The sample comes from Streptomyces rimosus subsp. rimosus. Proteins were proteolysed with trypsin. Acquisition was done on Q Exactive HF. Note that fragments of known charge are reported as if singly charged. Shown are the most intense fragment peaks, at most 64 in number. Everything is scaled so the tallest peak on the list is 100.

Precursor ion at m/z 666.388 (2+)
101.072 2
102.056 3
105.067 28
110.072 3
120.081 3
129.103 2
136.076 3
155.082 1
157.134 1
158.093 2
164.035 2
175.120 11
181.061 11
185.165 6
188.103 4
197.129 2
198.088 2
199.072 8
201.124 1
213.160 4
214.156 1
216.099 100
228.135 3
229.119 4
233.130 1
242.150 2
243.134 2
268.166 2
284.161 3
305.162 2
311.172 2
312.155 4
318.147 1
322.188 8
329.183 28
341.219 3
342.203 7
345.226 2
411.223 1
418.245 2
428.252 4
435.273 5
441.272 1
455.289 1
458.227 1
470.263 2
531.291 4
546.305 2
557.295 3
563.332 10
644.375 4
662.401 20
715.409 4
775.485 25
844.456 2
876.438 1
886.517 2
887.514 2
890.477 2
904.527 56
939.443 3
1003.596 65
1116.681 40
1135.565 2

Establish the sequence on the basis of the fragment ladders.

The precursor is at m/z 666.388, its charge is 2+, and its neutral mass is 1330.761 Da.

y series, C-terminal residue first, counted from water plus a proton (19.018):
y1 175.120: +156.102 = R
y2 322.188: +147.068 = F
y3 435.273: +113.085 = L/I
y4 563.332: +128.059 = Q
y5 662.401: +99.069 = V
y6 775.485: +113.084 = L/I
y7 904.527: +129.042 = E
y8 1003.596: +99.069 = V
y9 1116.681: +113.085 = L/I
Difference between MH+ and the last y ion: 215.09 = possibly N + T, or Q + S (order not shown)

We read the b series from the N-terminus, starting from a proton (1.007):
b2 216.099: +215.092 = possibly N + T, or Q + S (order not shown)
b3 329.183: +113.084 = L/I
b4 428.252: +99.069 = V
b5 557.295: +129.043 = E

These singly charged ions give only part of the sequence: [215.092]LVELVQLFR. Each L may be isoleucine.

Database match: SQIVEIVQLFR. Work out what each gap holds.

Gap 215.092 -> SQ (215.091)
Whole peptide: calculated 1330.761 Da, measured 1330.761.

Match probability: 99%
Peak identities:
- 175.120: y1+ +R
- 322.188: y2+ +F
- 435.273: y3+ +L
- 563.332: y4+ +Q
- 662.401: y5+ +V
- 775.485: y6+ +I
- 904.527: y7+ +E
- 1003.596: y8+ +V
- 1116.681: y9+ +I
- 216.099: b2+ +SQ
- 329.183: b3+ +I
- 428.252: b4+ +V
- 557.295: b5+ +E
- 158.093: y1-NH3+
- 305.162: y2-NH3+
- 418.245: y3-NH3+
- 546.305: y4-NH3+
- 886.517: y7-H2O+
- 198.088: b2-H2O+
- 199.072: b2-NH3+
- 311.172: b3-H2O+
- 312.155: b3-NH3+
- 411.223: b4-NH3+
- 188.103: a2+
- 185.165: int. IV-CO
- 201.124: int. VE-CO
- 213.160: int. IV
- 214.156: int. QI-CO
- 228.135: int. VQ
- 229.119: int. VE
- 242.150: int. QI
- 243.134: int. EI
- 341.219: int. QIV
- 342.203: int. IVE
- 441.272: int. VEIV
- 455.289: int. IVEI
- 470.263: int. QIVE
- 101.072: imm. Q
- 102.056: imm. E
- 120.081: imm. F